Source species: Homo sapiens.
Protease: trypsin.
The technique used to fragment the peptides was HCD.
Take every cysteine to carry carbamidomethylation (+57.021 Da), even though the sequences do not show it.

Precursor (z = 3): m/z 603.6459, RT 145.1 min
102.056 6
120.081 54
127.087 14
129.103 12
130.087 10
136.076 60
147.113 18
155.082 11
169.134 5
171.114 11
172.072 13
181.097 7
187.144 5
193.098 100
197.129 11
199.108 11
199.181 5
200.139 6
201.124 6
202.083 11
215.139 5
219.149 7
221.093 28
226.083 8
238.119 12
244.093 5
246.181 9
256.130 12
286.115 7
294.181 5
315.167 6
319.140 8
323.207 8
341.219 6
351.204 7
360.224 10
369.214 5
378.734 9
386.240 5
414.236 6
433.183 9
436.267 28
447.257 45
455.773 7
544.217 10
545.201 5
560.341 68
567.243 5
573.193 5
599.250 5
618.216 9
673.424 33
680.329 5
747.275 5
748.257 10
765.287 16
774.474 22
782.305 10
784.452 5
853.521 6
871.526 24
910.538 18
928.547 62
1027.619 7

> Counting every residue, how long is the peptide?
It contains 17 residues.

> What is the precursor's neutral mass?
First m/z − 1.00728, then × 3: 1807.916 Da.

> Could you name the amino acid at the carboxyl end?
K = lysine.

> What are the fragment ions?
y1 +K	147.113
y2 +V	246.181
y3 +N	360.224
y4 +S	447.257
y5 +I	560.341
y6 +I	673.424
y7 +T	774.474
y8 +P	871.526
y8(2+)	436.267
y9 +G	928.547
y10 +V	1027.619
b2 +GY	221.093
b7	782.305
y1-H2O	129.103
y1-NH3	130.087
y7-H2O(2+)	378.734
y8-H2O	853.521
y9-H2O	910.538
y9-H2O(2+)	455.773
b6-NH3	618.216
b7-NH3	765.287
a2	193.098
int(GP-CO)	127.087
int(GP)	155.082
int(PT-CO)	171.114
int(NG)	172.072
int(PT-H2O)	181.097
int(TI-CO)	187.144
int(TI-H2O)	197.129
int(PT)	199.108
int(IS)	201.124
int(SN)	202.083
int(TI)	215.139
int(EN-H2O)	226.083
int(GPT-H2O)	238.119
int(EN)	244.093
int(GPT)	256.130
int(NGN)	286.115
int(ISN)	315.167
int(GNF)	319.140
int(GPTI)	369.214
int(ISNV)	414.236
int(NGNF)	433.183
immonium E	102.056
immonium F	120.081
immonium Y	136.076

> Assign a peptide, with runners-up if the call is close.
1. GYENGNFVGPTIISNVK [99%]

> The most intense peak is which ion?
m/z 193.098 is assigned as a2, that is, the first 2 residues (GY), charge 1+, minus CO.

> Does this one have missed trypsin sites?
Zero missed sites.